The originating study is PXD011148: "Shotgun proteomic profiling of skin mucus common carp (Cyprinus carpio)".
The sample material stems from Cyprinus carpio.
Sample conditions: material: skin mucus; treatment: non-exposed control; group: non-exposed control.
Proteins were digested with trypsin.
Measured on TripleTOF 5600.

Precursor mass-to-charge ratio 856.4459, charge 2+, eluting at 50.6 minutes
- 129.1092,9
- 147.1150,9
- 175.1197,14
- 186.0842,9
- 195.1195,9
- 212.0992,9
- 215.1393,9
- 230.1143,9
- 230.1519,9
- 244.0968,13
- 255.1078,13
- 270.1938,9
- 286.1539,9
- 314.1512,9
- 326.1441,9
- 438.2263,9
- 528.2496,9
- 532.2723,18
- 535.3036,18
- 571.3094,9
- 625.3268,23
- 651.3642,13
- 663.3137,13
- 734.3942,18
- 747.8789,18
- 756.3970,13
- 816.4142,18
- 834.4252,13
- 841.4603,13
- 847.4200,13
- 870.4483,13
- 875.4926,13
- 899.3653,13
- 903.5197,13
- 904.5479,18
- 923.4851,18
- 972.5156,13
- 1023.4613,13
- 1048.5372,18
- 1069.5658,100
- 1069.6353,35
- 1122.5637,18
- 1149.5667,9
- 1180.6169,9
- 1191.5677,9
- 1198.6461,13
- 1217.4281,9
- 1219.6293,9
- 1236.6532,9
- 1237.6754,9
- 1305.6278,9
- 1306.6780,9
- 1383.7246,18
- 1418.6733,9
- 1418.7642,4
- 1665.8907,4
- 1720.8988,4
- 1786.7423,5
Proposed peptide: VTQGQEPPHLMSLFK, high
Chemical formula: C77H122N20O22S
Monoisotopic mass: 1710.8763 Da
Intensity explained: 29%
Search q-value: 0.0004
Observed mass: 1710.877 Da
Interpreted peaks:
* 147.1150 = y1
* 314.1512 = internal QGQ
* 535.3036 = y9(2+)
* 747.8789 = y13-NH3(2+)
* 756.3970 = y13(2+)
* 875.4926 = y7
* 1069.5658 = b10-H2O
* 1180.6169 = y10-H2O
* 1198.6461 = y10
* 1305.6278 = b12
* 1383.7246 = y12